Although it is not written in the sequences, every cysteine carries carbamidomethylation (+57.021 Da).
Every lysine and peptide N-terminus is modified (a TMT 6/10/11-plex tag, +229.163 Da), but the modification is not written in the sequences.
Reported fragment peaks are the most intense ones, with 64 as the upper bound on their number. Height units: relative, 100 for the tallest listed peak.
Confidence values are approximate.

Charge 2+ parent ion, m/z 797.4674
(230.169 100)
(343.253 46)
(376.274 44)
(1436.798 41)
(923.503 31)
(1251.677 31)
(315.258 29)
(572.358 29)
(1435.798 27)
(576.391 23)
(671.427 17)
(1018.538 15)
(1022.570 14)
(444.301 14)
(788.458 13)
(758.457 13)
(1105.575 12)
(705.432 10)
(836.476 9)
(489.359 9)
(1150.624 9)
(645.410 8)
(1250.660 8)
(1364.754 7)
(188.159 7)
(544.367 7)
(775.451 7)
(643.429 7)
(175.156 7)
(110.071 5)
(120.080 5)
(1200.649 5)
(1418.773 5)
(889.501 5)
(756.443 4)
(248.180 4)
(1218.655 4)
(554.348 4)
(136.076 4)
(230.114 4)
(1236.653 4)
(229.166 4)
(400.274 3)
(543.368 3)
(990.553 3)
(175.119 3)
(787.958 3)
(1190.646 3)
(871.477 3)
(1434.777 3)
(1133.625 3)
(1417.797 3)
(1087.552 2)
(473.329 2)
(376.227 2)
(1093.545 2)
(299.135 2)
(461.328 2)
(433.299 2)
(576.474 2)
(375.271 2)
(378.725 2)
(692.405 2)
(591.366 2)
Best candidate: ITQVSMESLK (0.99)
Monoisotopic mass: 1592.9213 Da
Precursor error: -0.7 ppm
Explained intensity: 72%
Backbone bonds with an ion: 9 of 9
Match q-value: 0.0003
From protein: Exocyst complex component 2 (EXOC2, F1P2A7)
Peak assignments: int(TQ) at 230.114, tag ion at 230.169, a1 at 315.258, b1 at 343.253, y1 at 376.274, b2 at 444.301, y2 at 489.359, a3 at 544.367, b3-H2O at 554.348, b3 at 572.358, y3 at 576.391, a4 at 643.429, b4 at 671.427, y4 at 705.432, b5 at 758.457, prec-H2O 2+ at 788.458, y5 at 836.476, b6 at 889.501, y6 at 923.503, b7 at 1018.538, y7 at 1022.570, b8-H2O at 1087.552, b8 at 1105.575, y8 at 1150.624, b9-H2O at 1200.649, b9 at 1218.655, y9 at 1251.677

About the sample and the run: The sample was prepared from Gallus gallus. Sample details: strain: specific-pathogen-free chicken; material: bursa of Fabricius; fraction: 8. The proteins underwent trypsin digestion. Instrument: Q Exactive Plus (fragmentation by HCD).